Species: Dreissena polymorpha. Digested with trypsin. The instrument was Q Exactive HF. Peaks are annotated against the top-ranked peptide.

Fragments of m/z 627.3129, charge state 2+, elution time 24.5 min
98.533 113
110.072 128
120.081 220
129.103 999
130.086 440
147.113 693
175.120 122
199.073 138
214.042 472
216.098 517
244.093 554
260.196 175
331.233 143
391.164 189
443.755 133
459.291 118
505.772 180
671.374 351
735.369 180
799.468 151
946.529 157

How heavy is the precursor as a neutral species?
1252.611 Da, which is the difference m/z − 1.00728 multiplied by 2.

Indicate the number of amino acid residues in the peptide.
The peptide has 10 residues.

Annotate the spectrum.
- 120.081: imm F
- 129.103: y1-H2O
- 130.086: y1-NH3
- 147.113: y1
- 216.098: a2
- 244.093: b2
- 260.196: y2
- 331.233: y3
- 391.164: b3
- 459.291: y4
- 505.772: y8 2+
- 671.374: y6-CH4SO
- 735.369: y6
- 799.468: y7-CH4SO
- 946.529: y8-CH4SO

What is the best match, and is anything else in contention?
- NEFKM[Oxidation]EQALK: 99%